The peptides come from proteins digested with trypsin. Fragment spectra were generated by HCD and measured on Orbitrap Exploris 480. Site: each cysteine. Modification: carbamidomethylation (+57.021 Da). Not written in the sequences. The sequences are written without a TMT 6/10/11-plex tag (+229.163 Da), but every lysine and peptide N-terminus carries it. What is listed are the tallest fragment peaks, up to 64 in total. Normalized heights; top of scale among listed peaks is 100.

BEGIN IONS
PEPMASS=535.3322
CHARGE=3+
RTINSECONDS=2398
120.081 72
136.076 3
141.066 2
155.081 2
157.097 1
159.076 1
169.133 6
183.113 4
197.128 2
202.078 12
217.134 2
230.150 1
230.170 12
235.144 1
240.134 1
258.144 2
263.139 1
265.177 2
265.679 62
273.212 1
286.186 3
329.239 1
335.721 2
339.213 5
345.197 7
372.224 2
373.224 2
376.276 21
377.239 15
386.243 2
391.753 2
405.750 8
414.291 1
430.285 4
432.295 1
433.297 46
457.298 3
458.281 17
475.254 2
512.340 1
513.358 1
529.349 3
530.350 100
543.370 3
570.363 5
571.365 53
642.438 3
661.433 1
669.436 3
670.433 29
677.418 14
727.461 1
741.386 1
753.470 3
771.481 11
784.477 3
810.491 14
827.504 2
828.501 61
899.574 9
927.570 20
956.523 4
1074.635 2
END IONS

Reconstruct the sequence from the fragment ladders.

The precursor appears at m/z 535.3322 with charge 3+; its neutral mass is 1602.975 Da.

Take water plus a proton (19.018) as the start and read the y series from the C-terminus:
y1 376.276: +357.258 = K(+229.16)
y2 433.297: +57.021 = G
y3 530.350: +97.053 = P
y4 677.418: +147.068 = F
Difference between MH+ and the last y ion: 926.56 = an unresolved gap

Here is the b series, read from the N-terminus and starting from a proton (1.007):
b1 345.197: +344.190 = D with the terminal +229.16
b2 458.281: +113.084 = L/I
b3 571.365: +113.084 = L/I
b4 670.433: +99.068 = V
b5 771.481: +101.048 = T
b6 828.501: +57.020 = G
b7 927.570: +99.069 = V
b8 1074.635: +147.065 = F
MH+ - H2O - last b ion: 511.34 = an unresolved gap

The spectrum is assigned to DILVTGVFPGK, calculated mass 1602.975 Da. Note that the steps do not separate L from I.

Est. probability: 0.99
Peak labels:
120.081	immonium F
141.066	internal-TG-H2O
155.081	internal-PG
157.097	internal-GV
159.076	internal-TG
230.170	cleaved tag
240.134	internal-VTG-H2O
258.144	internal-VTG
265.679	y3²⁺
339.213	y4²⁺
345.197	b1
376.276	y1
430.285	a2
433.297	y2
458.281	b2
512.340	y3-H2O
530.350	y3
543.370	a3
571.365	b3
642.438	a4
670.433	b4
677.418	y4
753.470	b5-H2O
771.481	b5
810.491	b6-H2O
828.501	b6
899.574	a7
927.570	b7
1074.635	b8